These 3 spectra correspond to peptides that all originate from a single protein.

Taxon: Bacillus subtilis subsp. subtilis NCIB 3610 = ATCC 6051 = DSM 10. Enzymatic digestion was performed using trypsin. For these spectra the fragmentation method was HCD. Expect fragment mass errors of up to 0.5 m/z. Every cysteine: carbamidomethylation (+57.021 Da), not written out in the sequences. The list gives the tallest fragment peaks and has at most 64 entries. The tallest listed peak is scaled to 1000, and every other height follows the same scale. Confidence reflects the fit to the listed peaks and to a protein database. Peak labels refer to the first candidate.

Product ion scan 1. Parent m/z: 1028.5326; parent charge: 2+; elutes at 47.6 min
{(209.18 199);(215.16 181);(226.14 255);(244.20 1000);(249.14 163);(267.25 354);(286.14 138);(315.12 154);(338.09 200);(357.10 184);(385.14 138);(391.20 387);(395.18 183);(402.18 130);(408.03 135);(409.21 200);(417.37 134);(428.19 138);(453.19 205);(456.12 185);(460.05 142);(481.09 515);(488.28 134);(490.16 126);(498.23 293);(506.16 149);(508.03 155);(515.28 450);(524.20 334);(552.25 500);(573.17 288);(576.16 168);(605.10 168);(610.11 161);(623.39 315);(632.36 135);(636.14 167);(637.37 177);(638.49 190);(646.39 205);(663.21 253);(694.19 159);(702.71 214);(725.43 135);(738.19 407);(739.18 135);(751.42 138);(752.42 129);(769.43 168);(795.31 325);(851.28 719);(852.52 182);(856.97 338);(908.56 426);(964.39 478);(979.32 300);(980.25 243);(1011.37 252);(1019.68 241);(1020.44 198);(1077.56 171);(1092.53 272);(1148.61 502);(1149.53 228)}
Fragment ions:
244.20 → y2 +PK
391.20 → y3 +F
576.16 → y5 +GQ
663.21 → y6 +S
851.28 → y8 +GM
964.39 → y9 +I
1077.56 → y10 +I
1148.61 → y11 +A
856.97 → y17 2+
215.16 → b2 +TI
481.09 → b4 +EH
552.25 → b5 +A
623.39 → b6 +A
738.19 → b7 +D
795.31 → b8 +G
908.56 → b9 +I
979.32 → b10 +A
1092.53 → b11 +I
226.14 → y2-H2O
453.19 → a4
524.20 → a5
1019.68 → parent-H2O 2+
739.18 → b7 13C
1149.53 → y11 13C
Leading candidate: TIEHAADGIAIIGMSGQFPK
Probability: 0.99

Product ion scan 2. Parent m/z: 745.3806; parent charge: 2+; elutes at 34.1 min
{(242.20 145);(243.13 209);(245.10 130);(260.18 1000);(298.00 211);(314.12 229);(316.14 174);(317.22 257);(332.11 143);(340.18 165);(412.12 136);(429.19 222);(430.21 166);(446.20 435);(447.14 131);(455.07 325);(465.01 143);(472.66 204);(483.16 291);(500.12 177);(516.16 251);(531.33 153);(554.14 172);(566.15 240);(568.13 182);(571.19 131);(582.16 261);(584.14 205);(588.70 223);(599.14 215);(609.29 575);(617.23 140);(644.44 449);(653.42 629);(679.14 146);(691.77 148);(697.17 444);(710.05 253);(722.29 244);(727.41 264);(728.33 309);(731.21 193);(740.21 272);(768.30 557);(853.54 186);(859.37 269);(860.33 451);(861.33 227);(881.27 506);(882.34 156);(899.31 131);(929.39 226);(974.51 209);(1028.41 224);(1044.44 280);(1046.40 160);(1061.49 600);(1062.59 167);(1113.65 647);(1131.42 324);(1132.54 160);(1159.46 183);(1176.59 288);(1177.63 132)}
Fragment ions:
260.18 → y2 +IK
446.20 → y4 +SV
609.29 → y5 +Y
722.29 → y6 +I
859.37 → y7 +H
974.51 → y8 +D
1061.49 → y9 +S
531.33 → y9 2+
1176.59 → y10 +D
588.70 → y10 2+
653.42 → y11 2+ +E
314.12 → b3 +AIE
516.16 → b5 +DS
768.30 → b7 +DH
881.27 → b8 +I
1044.44 → b9 +Y
1131.42 → b10 +S
242.20 → y2-H2O
243.13 → y2-NH3
1159.46 → y10-NH3
740.21 → a7
429.19 → b4 or y4-NH3
447.14 → y4 13C
882.34 → b8 13C
1062.59 → y9 13C
1132.54 → b10 13C
1177.63 → y10 13C
Leading candidate: AIEDSDHIYSVIK
Probability: 0.99

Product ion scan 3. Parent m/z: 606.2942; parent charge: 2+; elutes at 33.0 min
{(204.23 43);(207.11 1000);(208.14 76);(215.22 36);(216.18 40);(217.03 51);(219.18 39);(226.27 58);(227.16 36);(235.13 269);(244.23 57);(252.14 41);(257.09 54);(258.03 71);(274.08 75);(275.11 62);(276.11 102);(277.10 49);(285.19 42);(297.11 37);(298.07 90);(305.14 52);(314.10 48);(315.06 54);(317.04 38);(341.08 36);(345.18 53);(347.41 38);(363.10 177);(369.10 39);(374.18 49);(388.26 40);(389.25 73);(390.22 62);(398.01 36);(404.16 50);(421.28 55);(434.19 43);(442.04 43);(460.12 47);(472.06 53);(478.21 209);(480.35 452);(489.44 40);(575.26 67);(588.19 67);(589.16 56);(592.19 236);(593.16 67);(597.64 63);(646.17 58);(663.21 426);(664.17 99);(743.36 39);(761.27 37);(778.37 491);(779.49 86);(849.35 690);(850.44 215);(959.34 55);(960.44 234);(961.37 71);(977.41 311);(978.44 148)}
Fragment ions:
274.08 → y2 +VR
421.28 → y3 +F
478.21 → y4 +G
592.19 → y5 +N
663.21 → y6 +A
778.37 → y7 +D
849.35 → y8 +A
977.41 → y9 +Q
235.13 → b2 +SF
363.10 → b3 +Q
434.19 → b4 +A
257.09 → y2-NH3
404.16 → y3-NH3
575.26 → y5-NH3
761.27 → y7-NH3
959.34 → y9-H2O
960.44 → y9-NH3
480.35 → y9-H2O 2+
217.03 → b2-H2O
345.18 → b3-H2O
207.11 → a2
593.16 → y5 13C
664.17 → y6 13C
779.49 → y7 13C
850.44 → y8 13C
961.37 → y9-NH3 13C
978.44 → y9 13C
Leading candidate: SFQADANGFVR
Probability: 0.99

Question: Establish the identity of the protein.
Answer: Polyketide synthase PksR (pksR, O31784).